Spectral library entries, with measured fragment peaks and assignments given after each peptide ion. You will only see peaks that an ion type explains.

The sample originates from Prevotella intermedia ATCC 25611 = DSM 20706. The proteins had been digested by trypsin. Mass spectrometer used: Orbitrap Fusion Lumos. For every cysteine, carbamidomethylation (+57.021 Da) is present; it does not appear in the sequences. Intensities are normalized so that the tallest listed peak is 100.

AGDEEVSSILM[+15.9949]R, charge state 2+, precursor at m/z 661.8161
129.066 6 b2
175.119 9 y1
244.093 28 b3
258.156 5 y2-CH4SO
302.099 8 int GDE
322.155 7 y2
345.141 8 a4
355.125 13 b4-H2O
371.242 6 y3-CH4SO
373.134 9 b4
374.120 13 int DEE
431.142 4 int GDEE
435.239 17 y3
474.183 6 a5
484.168 7 b5-H2O
484.324 4 y4-CH4SO
502.178 23 b5
548.323 8 y4
571.358 12 y5-CH4SO
635.355 24 y5
658.388 62 y6-CH4SO
722.387 100 y6
757.456 42 y7-CH4SO
821.456 64 y7
886.500 20 y8-CH4SO
950.497 28 y8
1015.545 7 y9-CH4SO
Match probability: 0.99